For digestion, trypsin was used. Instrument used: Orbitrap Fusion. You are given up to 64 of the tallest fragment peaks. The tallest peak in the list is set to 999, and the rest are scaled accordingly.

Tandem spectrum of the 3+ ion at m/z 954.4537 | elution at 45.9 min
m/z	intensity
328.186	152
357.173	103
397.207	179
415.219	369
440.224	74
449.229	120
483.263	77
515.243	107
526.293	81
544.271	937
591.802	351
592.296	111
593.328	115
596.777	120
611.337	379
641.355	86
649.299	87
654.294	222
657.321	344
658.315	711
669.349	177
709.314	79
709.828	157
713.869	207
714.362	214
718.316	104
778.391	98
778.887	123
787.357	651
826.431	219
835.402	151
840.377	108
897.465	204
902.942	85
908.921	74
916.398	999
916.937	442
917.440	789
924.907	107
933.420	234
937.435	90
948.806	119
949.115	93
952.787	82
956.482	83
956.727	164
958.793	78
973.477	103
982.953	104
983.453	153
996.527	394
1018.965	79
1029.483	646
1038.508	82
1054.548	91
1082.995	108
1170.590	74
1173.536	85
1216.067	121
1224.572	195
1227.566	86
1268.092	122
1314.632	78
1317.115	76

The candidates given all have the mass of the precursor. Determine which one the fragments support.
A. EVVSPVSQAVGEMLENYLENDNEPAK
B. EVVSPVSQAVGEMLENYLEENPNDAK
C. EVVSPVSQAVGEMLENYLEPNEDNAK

Selected: B, EVVSPVSQAVGEMLENYLEENPNDAK.

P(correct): 0.99
Ion assignments: 328.186: b3, 357.173: int LEN, 397.207: b4-H2O, 415.219: b4, 515.243: y9^2+, 544.271: y5, 593.328: b6-H2O, 596.777: y10^2+, 611.337: b6, 658.315: y6, 709.314: y12-H2O^2+, 718.316: y12^2+, 787.357: y7, 826.431: b8, 840.377: y14^2+, 897.465: b9, 916.398: y8, 924.907: y16-NH3^2+, 933.420: y16^2+, 982.953: y17^2+, 983.453: y17^2+ isotope, 996.527: b10, 1029.483: y9, 1317.115: y24^2+